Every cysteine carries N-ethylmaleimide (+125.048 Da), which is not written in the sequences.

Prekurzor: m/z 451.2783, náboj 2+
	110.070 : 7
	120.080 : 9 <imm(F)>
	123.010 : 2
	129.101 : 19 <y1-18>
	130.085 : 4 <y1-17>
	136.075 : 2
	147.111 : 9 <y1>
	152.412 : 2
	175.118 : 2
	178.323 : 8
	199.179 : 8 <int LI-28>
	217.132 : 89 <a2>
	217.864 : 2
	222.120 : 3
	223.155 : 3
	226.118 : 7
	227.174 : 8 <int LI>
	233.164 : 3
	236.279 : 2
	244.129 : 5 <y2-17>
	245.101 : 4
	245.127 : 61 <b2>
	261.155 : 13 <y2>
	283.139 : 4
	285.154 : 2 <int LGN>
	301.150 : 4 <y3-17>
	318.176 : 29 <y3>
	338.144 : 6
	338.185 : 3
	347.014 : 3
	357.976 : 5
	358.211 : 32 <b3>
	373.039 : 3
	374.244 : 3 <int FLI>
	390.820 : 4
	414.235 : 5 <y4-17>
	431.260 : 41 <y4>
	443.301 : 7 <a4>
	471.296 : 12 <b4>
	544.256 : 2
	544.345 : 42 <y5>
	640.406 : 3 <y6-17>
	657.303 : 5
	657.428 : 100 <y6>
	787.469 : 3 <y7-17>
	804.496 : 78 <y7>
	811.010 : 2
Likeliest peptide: PFLILGNK
Confidence in the match: near certain
Other candidates: none in contention
Formula: C44H72N10O10
Monoisotopic mass: 900.5433 Da
Share of listed intensity explained: 87%
Bond coverage: 7 of 7
Measured neutral mass: 900.542 Da
Peptide ends: one end was not made by the enzyme
Order taken from the database: none

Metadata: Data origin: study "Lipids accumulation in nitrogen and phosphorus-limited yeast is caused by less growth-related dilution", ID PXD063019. Organisms in this study: Yarrowia lipolytica and Rhodotorula toruloides. Experimental condition: strain: IFO0880; material: cells; method: label-free data-dependent acquisition, Orbitrap Fusion Lumos. The sample was digested using trypsin. These are HCD spectra.